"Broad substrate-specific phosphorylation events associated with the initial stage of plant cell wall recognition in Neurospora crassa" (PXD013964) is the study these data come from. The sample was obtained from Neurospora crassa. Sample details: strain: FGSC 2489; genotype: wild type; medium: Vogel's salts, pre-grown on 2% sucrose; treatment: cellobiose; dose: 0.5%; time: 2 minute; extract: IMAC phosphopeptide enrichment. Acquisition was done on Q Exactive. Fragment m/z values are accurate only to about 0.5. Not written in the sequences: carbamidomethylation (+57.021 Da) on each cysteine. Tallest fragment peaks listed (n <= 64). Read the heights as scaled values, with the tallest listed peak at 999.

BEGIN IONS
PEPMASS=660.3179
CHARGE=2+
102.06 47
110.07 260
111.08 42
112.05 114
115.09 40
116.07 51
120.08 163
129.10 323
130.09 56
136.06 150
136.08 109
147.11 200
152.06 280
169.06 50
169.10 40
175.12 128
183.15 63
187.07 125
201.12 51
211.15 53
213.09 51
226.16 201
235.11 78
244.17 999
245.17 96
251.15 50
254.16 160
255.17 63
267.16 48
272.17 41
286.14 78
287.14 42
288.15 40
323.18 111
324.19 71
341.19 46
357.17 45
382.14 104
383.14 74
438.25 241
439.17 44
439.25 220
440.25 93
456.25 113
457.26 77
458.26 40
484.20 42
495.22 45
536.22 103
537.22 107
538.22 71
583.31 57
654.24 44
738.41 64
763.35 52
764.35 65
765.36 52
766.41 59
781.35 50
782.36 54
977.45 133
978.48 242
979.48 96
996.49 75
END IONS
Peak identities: 147.11: y1 +K, 244.17: b2 +EN, 341.19: b3 +P, 782.36: b7, 456.25: b8++ +E, 129.10: y1-H2O, 226.16: b2-H2O, 323.18: b3-H2O, 537.22: b5-H2O, 764.35: b7-H2O, 102.06: a1
Ranked matches:
1. ENPTLRAEM(ox)DK - 0.99
Modifications: oxidation on M9
Formula: C53H90N16O21S
Error: +1.9 ppm
Matched intensity: 32%